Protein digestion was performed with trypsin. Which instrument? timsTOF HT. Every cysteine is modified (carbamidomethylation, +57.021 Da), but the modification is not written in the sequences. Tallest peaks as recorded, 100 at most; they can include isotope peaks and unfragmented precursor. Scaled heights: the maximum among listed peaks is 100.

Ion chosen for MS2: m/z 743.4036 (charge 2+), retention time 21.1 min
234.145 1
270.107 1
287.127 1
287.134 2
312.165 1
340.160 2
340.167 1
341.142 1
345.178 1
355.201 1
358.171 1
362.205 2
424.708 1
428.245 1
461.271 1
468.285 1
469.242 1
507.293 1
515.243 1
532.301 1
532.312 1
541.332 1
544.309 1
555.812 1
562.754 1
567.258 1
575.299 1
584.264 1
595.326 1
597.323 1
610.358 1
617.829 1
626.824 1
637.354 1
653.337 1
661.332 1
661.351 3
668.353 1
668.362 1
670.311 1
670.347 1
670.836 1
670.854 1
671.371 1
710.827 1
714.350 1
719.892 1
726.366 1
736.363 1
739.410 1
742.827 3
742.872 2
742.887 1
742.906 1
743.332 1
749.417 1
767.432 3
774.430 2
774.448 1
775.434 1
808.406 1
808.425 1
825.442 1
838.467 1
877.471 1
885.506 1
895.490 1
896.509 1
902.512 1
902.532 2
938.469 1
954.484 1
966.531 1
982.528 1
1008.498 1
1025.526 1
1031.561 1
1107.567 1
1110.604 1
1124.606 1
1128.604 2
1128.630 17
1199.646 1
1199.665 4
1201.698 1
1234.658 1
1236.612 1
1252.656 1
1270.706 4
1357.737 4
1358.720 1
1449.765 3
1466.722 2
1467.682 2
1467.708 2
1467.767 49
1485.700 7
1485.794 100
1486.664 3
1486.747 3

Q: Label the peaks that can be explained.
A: 234.145 y2, 362.205 y3, 461.271 y4, 532.312 y5, 661.351 y6, 774.430 y7, 902.532 y8, 1031.561 y9, 1128.630 y10, 1199.665 y11, 1270.706 y12, 1357.737 y13, 287.134 b3, 358.171 b4, 584.264 b6, 825.442 b8, 954.484 b9, 1025.526 b10, 1124.606 b11, 1252.656 b12, 626.824 b12 2+, 670.347 b13 2+, 345.178 y3-NH3, 885.506 y8-NH3, 507.293 y9-H2O 2+, 1110.604 y10-H2O, 555.812 y10-H2O 2+, 670.854 y13-NH3 2+, 270.107 b3-NH3, 340.160 b4-H2O, 341.142 b4-NH3, 808.425 b8-NH3, 469.242 b9-NH3 2+, 1008.498 b10-NH3, 1107.567 b11-NH3, 1234.658 b12-H2O, 617.829 b12-H2O 2+, 1485.794 prec, 775.434 y7 isotope

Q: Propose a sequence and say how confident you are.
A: QSAAPEKIEAVQSK (confidence 99%)

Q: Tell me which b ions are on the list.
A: b3, b4, b6, b8, b9, b10, b11, b12 and b13.